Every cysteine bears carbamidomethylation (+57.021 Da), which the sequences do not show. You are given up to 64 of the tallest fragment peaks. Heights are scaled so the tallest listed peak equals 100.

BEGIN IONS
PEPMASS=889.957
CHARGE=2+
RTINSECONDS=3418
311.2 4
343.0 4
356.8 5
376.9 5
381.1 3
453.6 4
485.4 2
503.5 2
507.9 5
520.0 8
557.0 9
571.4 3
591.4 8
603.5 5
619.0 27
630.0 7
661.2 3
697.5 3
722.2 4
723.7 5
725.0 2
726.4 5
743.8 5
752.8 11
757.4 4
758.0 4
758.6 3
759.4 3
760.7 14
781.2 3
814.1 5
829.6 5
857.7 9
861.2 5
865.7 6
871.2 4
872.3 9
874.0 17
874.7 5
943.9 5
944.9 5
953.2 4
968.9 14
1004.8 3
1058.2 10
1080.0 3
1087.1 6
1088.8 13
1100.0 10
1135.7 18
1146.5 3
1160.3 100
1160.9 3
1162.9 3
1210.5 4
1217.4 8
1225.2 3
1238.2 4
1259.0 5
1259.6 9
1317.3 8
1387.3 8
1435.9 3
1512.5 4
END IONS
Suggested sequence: DFEGAVPDLLMELTTK
Estimated probability: 0.90
Could also be: none in contention
Chemical formula: C79H127N17O27S; Theoretical neutral mass: 1777.8808 Da; Source protein: Ribosome biogenesis GTPase A (C8U37_10814, A0A2T5IKU9); Protein's organism: Trichococcus patagoniensis; Precursor neutral mass: 1777.899 Da; Order not fixed by the main ion series: D1-F2, G4-A5, P7-L10, L13-K16
Explained peaks: {"520.0": "b5", "591.4": "y5", "619.0": "b6", "722.2": "y6", "758.6": "y14 2+", "1160.3": "y10", "1259.6": "y11", "1317.3": "b12", "1387.3": "y13"}

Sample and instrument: Sample origin: Trichococcus patagoniensis. Conditions of this sample: strain: DSM 18806T; material: cells; treatment: growth at 0 °C; extract: French press lysate, in-gel tryptic digest; fraction: gel slice c. The enzyme used for digestion was trypsin. Recorded with CID fragmentation (instrument: LTQ Orbitrap). Fragments were measured at unit resolution, so match them within 0.5 m/z.